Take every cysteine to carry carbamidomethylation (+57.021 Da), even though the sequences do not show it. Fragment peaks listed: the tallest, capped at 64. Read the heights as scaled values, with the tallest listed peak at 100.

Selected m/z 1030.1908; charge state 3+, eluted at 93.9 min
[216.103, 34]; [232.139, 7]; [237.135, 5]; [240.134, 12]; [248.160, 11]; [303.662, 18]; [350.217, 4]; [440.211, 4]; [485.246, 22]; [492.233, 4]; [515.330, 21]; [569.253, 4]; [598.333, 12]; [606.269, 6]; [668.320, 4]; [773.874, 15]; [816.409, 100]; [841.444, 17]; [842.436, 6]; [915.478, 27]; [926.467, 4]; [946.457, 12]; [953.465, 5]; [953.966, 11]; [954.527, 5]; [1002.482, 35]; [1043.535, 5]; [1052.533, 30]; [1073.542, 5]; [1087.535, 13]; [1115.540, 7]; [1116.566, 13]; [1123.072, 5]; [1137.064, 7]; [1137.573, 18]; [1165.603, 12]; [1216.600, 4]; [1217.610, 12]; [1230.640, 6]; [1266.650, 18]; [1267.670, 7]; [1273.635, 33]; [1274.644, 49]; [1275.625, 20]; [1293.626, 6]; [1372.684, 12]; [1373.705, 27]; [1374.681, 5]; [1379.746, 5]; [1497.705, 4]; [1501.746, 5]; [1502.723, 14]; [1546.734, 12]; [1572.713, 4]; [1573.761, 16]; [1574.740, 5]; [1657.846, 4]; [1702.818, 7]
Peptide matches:
#1 RVNDLKDIFENSDYITIHVPLNDETK: very strong, 99%
Error: -0.2 ppm
Matched intensity: 47%
Bond coverage: 16 of 25
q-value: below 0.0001
Precursor neutral mass: 3087.551 Da
Residues whose order the peaks leave open: R1-D4, K6-D7, F9-E10, N11-S12, P20-L21, D23-E24, T25-K26
Interpreted peaks: 248.160: y2 | 492.233: y4 | 606.269: y5 | 816.409: y7 | 915.478: y8 | 1052.533: y9 | 1165.603: y10 | 1266.650: y11 | 1379.746: y12 | 1657.846: y14 | 485.246: b4 | 598.333: b5 | 841.444: b7 | 954.527: b8 | 1230.640: b10 | 1546.734: b13 | 773.874: b13²⁺ | 1087.535: b18²⁺ | 1137.064: b19²⁺ | 1115.540: y19-H2O²⁺ | 1293.626: y22-H2O²⁺ | 953.465: b16-H2O²⁺ | 953.966: b16-NH3²⁺ | 237.135: internal HV | 350.217: internal IHV | 440.211: internal PLND | 569.253: internal PLNDE
Probably mixed in: GISVEAEVGTIGGEEDGIIGR (2+, m/z 1029.52): 232.139: y2 | 515.330: y5 | 1002.482: y10 | 1273.635: y13 | 1501.746: y15

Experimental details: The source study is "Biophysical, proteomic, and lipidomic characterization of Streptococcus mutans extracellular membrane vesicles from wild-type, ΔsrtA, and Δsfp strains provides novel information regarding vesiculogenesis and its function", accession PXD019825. The biological material was derived from Streptococcus mutans serotype C. Experimental condition: material: cytoplasmic membrane; medium: Terleckyj defined medium; genotype: wild type. Proteins were proteolysed with trypsin. MS used: Q Exactive HF.